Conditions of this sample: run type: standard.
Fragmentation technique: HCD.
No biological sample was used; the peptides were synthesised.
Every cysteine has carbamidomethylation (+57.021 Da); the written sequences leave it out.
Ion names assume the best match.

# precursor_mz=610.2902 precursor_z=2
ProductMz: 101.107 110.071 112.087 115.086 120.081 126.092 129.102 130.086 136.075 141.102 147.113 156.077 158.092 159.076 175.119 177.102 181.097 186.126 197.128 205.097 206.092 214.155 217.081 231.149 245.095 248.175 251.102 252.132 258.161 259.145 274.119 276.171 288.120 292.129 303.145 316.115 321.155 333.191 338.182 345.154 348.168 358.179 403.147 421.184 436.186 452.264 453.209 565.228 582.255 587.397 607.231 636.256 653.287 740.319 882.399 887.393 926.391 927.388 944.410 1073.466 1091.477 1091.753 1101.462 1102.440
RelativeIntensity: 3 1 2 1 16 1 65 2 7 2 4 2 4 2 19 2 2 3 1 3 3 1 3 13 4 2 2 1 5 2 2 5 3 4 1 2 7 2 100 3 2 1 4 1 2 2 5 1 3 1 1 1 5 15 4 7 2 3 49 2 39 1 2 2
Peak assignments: 175.119 (y1); 338.182 (y2); 453.209 (y3); 582.255 (y4); 653.287 (y5); 740.319 (y6); 887.393 (y7); 944.410 (y8); 1091.477 (y9); 276.171 (b2); 333.191 (b3); 882.399 (b8); 158.092 (y1-NH3); 321.155 (y2-NH3); 436.186 (y3-NH3); 565.228 (y4-NH3); 636.256 (y5-NH3); 926.391 (y8-H2O); 927.388 (y8-NH3); 1073.466 (y9-H2O); 258.161 (b2-H2O); 259.145 (b2-NH3); 101.107 (a1); 248.175 (a2); 159.076 (SA internal); 177.102 (FG-CO internal); 205.097 (FG internal); 274.119 (GFS-H2O internal); 288.120 (SAE internal); 292.129 (GFS internal); 316.115 (AED internal); 403.147 (SAED internal); 112.087 (Imm-R-NH3); 120.081 (Imm-F); 136.075 (Imm-Y)
Likeliest peptide: KFGFSAEDYR
Assignment confidence: very high
Formula: C56H78N14O17 | Theoretical neutral mass: 1218.5669 Da | Explained intensity: 72% | Cleavages seen: 9 of 9